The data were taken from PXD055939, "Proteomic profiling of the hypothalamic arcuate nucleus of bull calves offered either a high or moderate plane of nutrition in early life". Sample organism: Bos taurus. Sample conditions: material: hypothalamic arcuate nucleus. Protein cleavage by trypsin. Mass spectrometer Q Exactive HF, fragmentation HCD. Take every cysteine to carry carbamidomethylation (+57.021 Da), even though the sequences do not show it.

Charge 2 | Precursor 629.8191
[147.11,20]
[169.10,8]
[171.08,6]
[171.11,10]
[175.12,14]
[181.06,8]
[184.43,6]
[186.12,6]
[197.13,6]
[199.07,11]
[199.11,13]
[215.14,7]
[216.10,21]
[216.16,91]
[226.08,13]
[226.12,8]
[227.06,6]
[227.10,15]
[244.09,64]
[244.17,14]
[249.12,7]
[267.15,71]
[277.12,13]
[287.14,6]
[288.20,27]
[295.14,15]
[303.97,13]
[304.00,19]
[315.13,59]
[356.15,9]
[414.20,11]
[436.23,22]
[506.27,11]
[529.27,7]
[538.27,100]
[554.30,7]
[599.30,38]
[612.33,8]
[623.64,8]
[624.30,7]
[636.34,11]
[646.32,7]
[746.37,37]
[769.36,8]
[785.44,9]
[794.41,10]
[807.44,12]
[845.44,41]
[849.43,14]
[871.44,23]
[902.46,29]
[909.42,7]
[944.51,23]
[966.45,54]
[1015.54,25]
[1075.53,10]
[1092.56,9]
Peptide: NEAVVFPEEPK - 0.99
Modified residues: none | Theoretical neutral mass: 1257.6241 Da | Backbone bonds with an ion: 7 of 10 | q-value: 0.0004 | Protein's organism: Bos taurus | Neutral mass: 1257.624 Da | Order not shown by the fragments: N1-E2, P7-E9
Marked peaks: 147.11 y1, 244.17 y2, 599.30 y5, 746.37 y6, 845.44 y7, 944.51 y8, 1015.54 y9, 244.09 b2, 315.13 b3, 414.20 b4, 226.08 b2-H2O, 227.06 b2-NH3, 216.10 a2, 356.15 internal-PEE